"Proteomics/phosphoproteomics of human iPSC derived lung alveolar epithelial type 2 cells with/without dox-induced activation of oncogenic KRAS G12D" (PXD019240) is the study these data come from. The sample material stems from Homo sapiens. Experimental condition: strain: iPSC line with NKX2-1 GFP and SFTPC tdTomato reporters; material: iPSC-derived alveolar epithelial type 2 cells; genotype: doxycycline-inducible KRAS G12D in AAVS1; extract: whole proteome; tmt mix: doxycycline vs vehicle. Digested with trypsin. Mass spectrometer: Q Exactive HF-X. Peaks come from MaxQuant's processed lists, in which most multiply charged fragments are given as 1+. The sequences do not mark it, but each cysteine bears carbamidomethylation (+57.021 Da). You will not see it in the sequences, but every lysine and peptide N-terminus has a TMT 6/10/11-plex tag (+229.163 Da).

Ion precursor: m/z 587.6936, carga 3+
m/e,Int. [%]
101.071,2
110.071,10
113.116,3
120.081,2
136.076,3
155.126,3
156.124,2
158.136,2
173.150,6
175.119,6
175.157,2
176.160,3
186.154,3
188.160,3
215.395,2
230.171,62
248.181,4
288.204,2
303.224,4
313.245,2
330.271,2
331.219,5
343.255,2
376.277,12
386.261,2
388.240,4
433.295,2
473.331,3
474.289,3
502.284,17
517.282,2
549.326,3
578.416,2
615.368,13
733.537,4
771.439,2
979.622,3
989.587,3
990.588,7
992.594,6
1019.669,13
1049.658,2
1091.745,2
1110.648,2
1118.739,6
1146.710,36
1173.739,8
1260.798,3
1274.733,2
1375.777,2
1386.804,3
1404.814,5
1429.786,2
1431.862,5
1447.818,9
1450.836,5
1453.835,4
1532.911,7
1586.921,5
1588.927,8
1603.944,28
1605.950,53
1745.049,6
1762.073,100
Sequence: TGNLPANMKK (0.99)
Modifications: only the fixed ones; Chemical formula: C69[13C]12H140N17[15N]3O20S; Theoretical neutral mass: 1760.0587 Da; Bond coverage: 7 of 9; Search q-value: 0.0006; Measured neutral mass: 1760.059 Da; Order not shown by the fragments: A6-M8
Annotated peaks: tag ion 230.171; y6 1146.710; b3 502.284; b4 615.368; y1 376.277; b1 331.219; y2 733.537; b2 388.240; a1 303.224; a3 474.289; y5 1049.658